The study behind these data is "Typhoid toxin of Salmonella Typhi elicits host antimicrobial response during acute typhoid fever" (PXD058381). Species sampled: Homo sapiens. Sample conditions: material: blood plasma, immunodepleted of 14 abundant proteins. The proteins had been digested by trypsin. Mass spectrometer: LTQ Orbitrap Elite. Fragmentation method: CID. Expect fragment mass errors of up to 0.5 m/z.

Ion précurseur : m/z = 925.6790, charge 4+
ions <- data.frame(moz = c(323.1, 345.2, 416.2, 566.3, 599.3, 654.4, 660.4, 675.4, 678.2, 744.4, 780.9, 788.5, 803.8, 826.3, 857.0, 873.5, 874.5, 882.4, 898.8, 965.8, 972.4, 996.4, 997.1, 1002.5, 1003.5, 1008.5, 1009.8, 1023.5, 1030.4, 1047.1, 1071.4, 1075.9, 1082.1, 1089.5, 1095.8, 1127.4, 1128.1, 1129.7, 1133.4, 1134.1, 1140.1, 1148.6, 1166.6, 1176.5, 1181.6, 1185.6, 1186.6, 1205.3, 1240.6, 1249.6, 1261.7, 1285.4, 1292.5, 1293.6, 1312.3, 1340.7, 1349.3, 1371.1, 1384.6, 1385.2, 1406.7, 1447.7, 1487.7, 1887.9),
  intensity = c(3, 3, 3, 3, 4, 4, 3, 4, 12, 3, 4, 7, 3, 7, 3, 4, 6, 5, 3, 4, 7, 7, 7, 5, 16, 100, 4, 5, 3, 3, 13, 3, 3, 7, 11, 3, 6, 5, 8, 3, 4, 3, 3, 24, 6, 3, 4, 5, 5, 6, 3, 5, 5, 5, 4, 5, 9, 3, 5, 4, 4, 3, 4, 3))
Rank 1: ADKTYVPPPFSQDLFTFHADMC[Carbamidomethyl]QSQNEELQR
Reliability: confident
Formula: C162H239N43O53S2 | Theoretical neutral mass: 3698.6770 Da | Bonds covered: 10 of 30 | Source protein: Afamin (AFM, P43652) | Position in protein: 515-545 | Taxon: Homo sapiens | Neutral mass: 3698.687 Da | Residues whose order the peaks leave open: A1-V6, P7-F10, S11-L14, F15-F17, H18-A19, D20-M21, S24-Q25, N26-L29, Q30-R31
Labelled peaks:
* 1008.5 = y25(3+)
* 1003.5 = y8
* 1071.4 = y17(2+)
* 678.2 = b6
* 1095.8 = y27(3+) or b28(3+)
* 1349.3 = b23(2+)
* 1133.4 = b29(3+)
* 788.5 = y6
* 1292.5 = y21(2+)
* 1205.3 = b21(2+)
* 873.5 = y14(2+)
* 1186.6 = b11-NH3
* 566.3 = y9(2+)
* 1082.1 = b19(2+)